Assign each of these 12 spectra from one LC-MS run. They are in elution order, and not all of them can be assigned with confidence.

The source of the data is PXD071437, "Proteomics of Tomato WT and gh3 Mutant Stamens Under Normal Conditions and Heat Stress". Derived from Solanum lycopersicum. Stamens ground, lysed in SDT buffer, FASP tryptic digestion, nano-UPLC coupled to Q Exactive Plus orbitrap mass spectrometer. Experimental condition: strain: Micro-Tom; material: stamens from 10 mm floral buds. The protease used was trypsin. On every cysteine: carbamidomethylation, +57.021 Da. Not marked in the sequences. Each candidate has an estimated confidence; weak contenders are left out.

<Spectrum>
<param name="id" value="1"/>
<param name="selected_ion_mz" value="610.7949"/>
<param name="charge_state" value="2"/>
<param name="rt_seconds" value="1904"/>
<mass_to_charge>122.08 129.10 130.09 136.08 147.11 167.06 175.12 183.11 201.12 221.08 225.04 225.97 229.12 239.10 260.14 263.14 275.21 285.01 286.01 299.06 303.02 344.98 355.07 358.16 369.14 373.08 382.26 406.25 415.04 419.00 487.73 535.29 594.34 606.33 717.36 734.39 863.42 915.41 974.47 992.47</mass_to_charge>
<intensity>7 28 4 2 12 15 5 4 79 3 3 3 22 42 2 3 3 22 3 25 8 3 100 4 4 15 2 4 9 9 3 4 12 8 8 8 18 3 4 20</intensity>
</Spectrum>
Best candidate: DLEEQAEMKK (99%)
PTMs: none
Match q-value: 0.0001
Peak identities:
129.10 y1-H2O
130.09 y1-NH3
147.11 y1
201.12 a2
229.12 b2
275.21 y2
358.16 b3
406.25 y3
487.73 y8-H2O^2+
535.29 y4
606.33 y5
717.36 y6-NH3
734.39 y6
863.42 y7
974.47 y8-H2O
992.47 y8

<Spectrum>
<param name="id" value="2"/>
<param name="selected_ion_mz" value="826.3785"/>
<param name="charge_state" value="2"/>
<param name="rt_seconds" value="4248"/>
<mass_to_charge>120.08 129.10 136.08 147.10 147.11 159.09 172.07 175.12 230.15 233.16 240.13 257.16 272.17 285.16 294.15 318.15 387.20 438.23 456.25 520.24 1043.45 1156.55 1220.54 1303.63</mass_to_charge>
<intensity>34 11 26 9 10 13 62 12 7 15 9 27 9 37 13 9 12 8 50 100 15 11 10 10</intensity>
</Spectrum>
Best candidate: GNLFLDDDELPEM[+15.9949]K (90%)
PTMs: oxidation on M13
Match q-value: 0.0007
Peak identities:
120.08 immonium F
129.10 y1-H2O
147.11 y1
172.07 b2
230.15 y2-CH4SO
257.16 a3
285.16 b3
294.15 y2
456.25 y4-CH4SO
520.24 y4
1043.45 y9-CH4SO
1220.54 y10

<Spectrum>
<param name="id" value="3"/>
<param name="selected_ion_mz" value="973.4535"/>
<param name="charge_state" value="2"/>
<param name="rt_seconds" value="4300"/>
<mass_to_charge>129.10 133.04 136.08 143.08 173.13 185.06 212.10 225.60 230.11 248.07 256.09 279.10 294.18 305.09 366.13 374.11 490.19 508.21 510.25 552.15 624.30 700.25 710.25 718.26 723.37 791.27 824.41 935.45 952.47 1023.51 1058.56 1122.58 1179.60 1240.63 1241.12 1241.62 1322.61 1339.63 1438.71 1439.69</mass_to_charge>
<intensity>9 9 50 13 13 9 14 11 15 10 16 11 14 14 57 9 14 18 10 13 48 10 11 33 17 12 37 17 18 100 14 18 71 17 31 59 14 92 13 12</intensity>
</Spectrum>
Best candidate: AASYDVCGVAQTVNSEFK (99%)
PTMs: only the fixed ones
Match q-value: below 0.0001
Protein's organism: Solanum lycopersicum
Peak identities:
129.10 y1-H2O
133.04 immonium C(cam)
136.08 immonium Y
143.08 b2
212.10 b3-H2O
230.11 b3
279.10 internal-YD
294.18 y2
366.13 internal-SYD
490.19 b5-H2O
508.21 b5
510.25 y4
624.30 y5
723.37 y6
824.41 y7
935.45 y8-NH3
952.47 y8
1023.51 y9
1122.58 y10
1179.60 y11
1322.61 b13
1339.63 y12
1438.71 y13

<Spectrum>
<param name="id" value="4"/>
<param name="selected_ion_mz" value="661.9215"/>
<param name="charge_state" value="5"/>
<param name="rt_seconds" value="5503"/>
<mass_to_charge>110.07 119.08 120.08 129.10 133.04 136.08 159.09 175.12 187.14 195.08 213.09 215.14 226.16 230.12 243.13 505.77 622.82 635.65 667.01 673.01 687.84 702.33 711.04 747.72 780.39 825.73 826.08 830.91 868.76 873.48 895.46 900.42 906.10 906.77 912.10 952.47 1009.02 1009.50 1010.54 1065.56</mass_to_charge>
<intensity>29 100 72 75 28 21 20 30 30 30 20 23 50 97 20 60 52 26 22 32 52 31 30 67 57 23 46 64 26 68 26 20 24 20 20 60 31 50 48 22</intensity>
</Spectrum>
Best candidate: TQETLEEGCQLIDKTWESFHDVQLKDR (90%)
PTMs: only the fixed ones
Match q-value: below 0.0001
Protein's organism: Solanum lycopersicum
Peak identities:
110.07 immonium H
120.08 immonium F
133.04 immonium C(cam)
159.09 immonium W
175.12 y1
187.14 internal-TL-CO
213.09 b2-NH3
215.14 internal-TL
230.12 b2
243.13 internal-LE
505.77 y8^2+
622.82 y10^2+
673.01 y16^3+
702.33 b6
780.39 y12^2+
825.73 y20^3+
830.91 y13^2+
868.76 y21^3+
873.48 y7
952.47 y15^2+
1009.02 y16^2+
1010.54 y8
1065.56 y17^2+

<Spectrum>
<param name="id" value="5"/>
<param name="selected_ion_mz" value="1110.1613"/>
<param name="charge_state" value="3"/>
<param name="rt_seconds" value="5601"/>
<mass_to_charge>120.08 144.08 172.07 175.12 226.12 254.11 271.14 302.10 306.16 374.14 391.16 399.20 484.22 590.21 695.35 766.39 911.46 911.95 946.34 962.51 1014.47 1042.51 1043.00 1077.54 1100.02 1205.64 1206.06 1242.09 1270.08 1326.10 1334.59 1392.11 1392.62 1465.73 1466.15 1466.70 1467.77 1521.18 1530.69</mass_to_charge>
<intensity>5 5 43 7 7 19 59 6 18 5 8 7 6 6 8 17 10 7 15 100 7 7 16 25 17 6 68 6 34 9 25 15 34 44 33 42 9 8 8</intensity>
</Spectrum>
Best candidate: NGVQFDEGAPDDFDQNNPYKDPVAFLEMR (99%)
PTMs: none
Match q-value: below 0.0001
Protein's organism: Solanum lycopersicum
Peak identities:
120.08 immonium F
144.08 a2
172.07 b2
175.12 y1
226.12 internal-GAP
254.11 b3-NH3
271.14 b3
302.10 internal-DEG
306.16 y2
391.16 internal-QFD
399.20 b4
590.21 internal-PDDFD
695.35 y5
766.39 y6
911.46 y15^2+
962.51 y8
1042.51 y17^2+
1077.54 y9
1100.02 y18^2+
1205.64 y10
1206.06 y20^2+
1270.08 y22^2+
1326.10 y23-NH3^2+
1334.59 y23^2+
1392.11 y24^2+
1392.62 y24^2+ isotope
1465.73 y12
1521.18 y26-NH3^2+

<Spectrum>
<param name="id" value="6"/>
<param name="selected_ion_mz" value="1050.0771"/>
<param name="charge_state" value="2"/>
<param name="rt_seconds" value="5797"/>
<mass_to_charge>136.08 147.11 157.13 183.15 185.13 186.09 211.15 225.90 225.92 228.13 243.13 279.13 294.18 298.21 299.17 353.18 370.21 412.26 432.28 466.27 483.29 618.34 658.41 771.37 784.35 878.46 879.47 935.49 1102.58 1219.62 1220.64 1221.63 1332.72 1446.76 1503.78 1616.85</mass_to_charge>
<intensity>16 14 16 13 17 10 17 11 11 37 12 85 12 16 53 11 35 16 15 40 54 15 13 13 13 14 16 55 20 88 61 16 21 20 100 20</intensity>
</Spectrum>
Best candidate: ALLNAIGNLGLNGPYADALTK (99%)
PTMs: none
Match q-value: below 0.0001
Protein's organism: Solanum lycopersicum
Peak identities:
136.08 immonium Y
147.11 y1
157.13 a2
185.13 b2
186.09 internal-NA
228.13 internal-LN
298.21 b3
299.17 internal-LNA
412.26 b4
432.28 y4
466.27 b5-NH3
483.29 b5
618.34 y6
878.46 y8
935.49 y9
1219.62 y12
1332.72 y13
1446.76 y14
1503.78 y15
1616.85 y16

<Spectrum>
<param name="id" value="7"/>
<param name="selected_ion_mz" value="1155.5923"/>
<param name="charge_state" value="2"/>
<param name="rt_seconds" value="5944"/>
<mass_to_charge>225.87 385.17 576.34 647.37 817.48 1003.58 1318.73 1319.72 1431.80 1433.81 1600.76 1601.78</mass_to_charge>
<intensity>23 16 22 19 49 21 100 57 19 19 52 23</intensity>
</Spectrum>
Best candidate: LGETEDSFISDLSVGLATSQIK (90%)
PTMs: none
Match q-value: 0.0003
Protein's organism: Solanum lycopersicum
Peak identities:
576.34 y5
647.37 y6
817.48 y8
1003.58 y10
1318.73 y13
1431.80 y14

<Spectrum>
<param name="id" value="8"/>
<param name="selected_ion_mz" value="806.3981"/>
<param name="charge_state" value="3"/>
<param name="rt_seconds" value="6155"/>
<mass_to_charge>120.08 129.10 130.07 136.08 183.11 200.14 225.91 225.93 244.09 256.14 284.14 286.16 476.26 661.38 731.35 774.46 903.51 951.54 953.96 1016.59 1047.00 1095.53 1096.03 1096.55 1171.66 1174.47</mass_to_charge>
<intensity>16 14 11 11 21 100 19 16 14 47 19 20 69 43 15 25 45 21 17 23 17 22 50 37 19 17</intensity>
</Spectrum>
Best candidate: NLPWECTEEELIELGKPFGR (90%)
PTMs: only the fixed ones
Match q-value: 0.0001
Protein's organism: Solanum lycopersicum
Peak identities:
120.08 immonium F
200.14 a2
256.14 internal-PW-CO
284.14 internal-PW
476.26 y4
661.38 y6
774.46 y7
903.51 y8
953.96 y16^2+
1016.59 y9
1047.00 y17^2+
1095.53 y18^2+
1096.03 y18^2+ isotope

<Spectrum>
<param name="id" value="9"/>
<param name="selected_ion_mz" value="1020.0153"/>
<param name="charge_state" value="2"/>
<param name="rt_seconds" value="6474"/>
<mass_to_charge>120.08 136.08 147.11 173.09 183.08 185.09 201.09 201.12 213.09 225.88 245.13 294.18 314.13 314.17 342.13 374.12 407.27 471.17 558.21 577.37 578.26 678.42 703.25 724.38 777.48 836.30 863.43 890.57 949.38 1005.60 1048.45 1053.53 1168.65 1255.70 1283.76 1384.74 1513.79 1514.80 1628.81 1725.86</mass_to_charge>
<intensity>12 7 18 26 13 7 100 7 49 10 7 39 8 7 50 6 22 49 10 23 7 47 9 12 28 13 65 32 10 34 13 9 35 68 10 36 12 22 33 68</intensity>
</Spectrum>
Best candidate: EALPDEESYDLVTGLLFK (99%)
PTMs: none
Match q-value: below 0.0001
Protein's organism: Solanum lycopersicum
Peak identities:
120.08 immonium F
136.08 immonium Y
147.11 y1
173.09 a2
183.08 b2-H2O
185.09 internal-PD-CO
201.09 b2
201.12 internal-VT
213.09 internal-PD
294.18 y2
314.17 b3
342.13 internal-PDE
374.12 internal-DEE
407.27 y3
471.17 internal-PDEE
558.21 internal-PDEES
577.37 y5
678.42 y6
777.48 y7
863.43 y15^2+
890.57 y8
1005.60 y9
1168.65 y10
1255.70 y11
1384.74 y12
1513.79 y13
1514.80 y13 isotope
1628.81 y14
1725.86 y15

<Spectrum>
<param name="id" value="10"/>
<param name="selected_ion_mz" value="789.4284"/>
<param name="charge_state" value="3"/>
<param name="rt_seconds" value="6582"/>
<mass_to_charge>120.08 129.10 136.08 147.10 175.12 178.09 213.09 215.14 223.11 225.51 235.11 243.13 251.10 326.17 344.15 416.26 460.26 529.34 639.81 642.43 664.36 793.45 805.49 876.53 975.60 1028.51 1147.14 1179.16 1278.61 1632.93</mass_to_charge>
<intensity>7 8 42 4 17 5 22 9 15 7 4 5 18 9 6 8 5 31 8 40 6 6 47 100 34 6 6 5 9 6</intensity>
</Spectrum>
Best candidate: YSLNEKPFSPDLVAYLIQLR (90%)
PTMs: none
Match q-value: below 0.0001
Protein's organism: Solanum lycopersicum
Peak identities:
120.08 immonium F
136.08 immonium Y
175.12 y1
213.09 internal-PD
223.11 a2
235.11 internal-FS
251.10 b2
326.17 internal-PDL
416.26 y3
460.26 internal-KPFS
529.34 y4
639.81 b11^2+
642.43 y5
805.49 y6
876.53 y7
975.60 y8
1278.61 b11

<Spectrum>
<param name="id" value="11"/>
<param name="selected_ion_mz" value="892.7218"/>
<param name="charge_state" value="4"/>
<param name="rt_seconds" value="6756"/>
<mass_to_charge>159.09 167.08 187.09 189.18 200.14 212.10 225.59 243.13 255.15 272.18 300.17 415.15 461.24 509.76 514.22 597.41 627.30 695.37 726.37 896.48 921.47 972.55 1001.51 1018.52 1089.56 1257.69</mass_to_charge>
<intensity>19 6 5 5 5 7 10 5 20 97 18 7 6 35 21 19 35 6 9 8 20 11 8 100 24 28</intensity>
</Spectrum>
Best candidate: WIPDSDVIVGIIEEKYPNPSLIAPPEFASVGSK (60%)
Peak identities:
159.09 immonium W
212.10 internal-PN
243.13 internal-IE
272.18 a2
300.17 b2
415.15 internal-PDSD
461.24 y9^2+
509.76 y10^2+
514.22 internal-PDSDV
627.30 internal-PDSDVI
695.37 y7
921.47 y9
1018.52 y10
1089.56 y11

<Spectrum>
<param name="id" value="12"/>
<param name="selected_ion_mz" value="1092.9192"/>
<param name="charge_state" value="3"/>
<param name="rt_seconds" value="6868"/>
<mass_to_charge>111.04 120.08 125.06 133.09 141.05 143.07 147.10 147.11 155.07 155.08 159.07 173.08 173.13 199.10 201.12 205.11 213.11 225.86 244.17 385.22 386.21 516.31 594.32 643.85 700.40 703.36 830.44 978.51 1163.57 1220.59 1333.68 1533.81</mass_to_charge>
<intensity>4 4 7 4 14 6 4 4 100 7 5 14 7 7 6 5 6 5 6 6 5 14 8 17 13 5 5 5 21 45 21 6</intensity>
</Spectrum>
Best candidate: SISTSNINSVIAVLSSAVSLLGGEFNEALQQK (90%)
PTMs: none
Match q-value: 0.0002
Protein's organism: Solanum lycopersicum
Peak identities:
120.08 immonium F
147.11 y1
173.13 a2
201.12 b2
385.22 y3-H2O
386.21 y3-NH3
516.31 y4
703.36 b7
830.44 y7
1163.57 y10
1220.59 y11
1333.68 y12
1533.81 y14